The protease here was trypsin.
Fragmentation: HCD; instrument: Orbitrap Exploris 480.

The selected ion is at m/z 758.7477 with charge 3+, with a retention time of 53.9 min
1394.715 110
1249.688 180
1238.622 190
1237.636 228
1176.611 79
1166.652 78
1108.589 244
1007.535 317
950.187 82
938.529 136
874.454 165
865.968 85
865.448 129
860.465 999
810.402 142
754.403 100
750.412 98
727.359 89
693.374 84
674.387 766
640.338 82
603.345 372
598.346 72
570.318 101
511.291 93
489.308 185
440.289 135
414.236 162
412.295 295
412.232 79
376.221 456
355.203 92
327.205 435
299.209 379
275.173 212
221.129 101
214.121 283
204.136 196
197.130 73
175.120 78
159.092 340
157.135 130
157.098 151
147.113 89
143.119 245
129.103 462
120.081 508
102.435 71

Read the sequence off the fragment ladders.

Precursor: m/z 758.7477; charge: 3+; neutral mass: 2273.221 Da.

The y series goes from the C-terminus, and its starting value is water plus a proton (19.018):
y1 147.113: +128.095 = K
y2 204.136: +57.023 = G
y3 275.173: +71.037 = A
y4 376.221: +101.048 = T
y5 489.308: +113.087 = L/I
y6 603.345: +114.037 = N
y7 674.387: +71.042 = A
y8 860.465: +186.078 = W
y9 1007.535: +147.070 = F
y10 1108.589: +101.054 = T
y11 1237.636: +129.047 = E
The last y ion falls 1036.59 short of MH+, which corresponds to a gap, left open

Reading the b ions from the N-terminus, with a proton (1.007) as the start:
b ion 157.098: +156.091 = perhaps R, or G + V (order unknown)
b ion 214.121: +57.023 = G
b ion 327.205: +113.084 = L/I
b ion 440.289: +113.084 = L/I
b ion 938.529: +498.240 = a gap, left open
b ion 1166.652: +228.123 = perhaps D + L/I, or E + V (order unknown)

Joining the ladders at b 938.529 and y 1237.636: 99.07 = V

Partial sequence: <156.091>GLL<498.240>VETFWANLTAGK. Any L could be I.

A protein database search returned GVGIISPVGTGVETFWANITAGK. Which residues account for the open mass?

156.091 Da is GV, whose residues add up to 156.090.
498.240 Da is SPVGTG, whose residues add up to 498.244.
The whole peptide comes to 2273.206 Da, against 2273.221 measured.

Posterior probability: 99%
Interpreted peaks: y1 at 147.113, y2 at 204.136, y3 at 275.173, y4 at 376.221, y5 at 489.308, y6 at 603.345, y7 at 674.387, y8 at 860.465, y9 at 1007.535, y10 at 1108.589, y11 at 1237.636, y17^2 at 874.454, b2 at 157.098, b3 at 214.121, b4 at 327.205, b5 at 440.289, b11 at 938.529, b13 at 1166.652, y17-H2O^2 at 865.448, b14-H2O at 1249.688, a2 at 129.103, a4 at 299.209, a5 at 412.295, int. PV at 197.130, int. PVGTGV at 511.291, imm. F at 120.081, imm. W at 159.092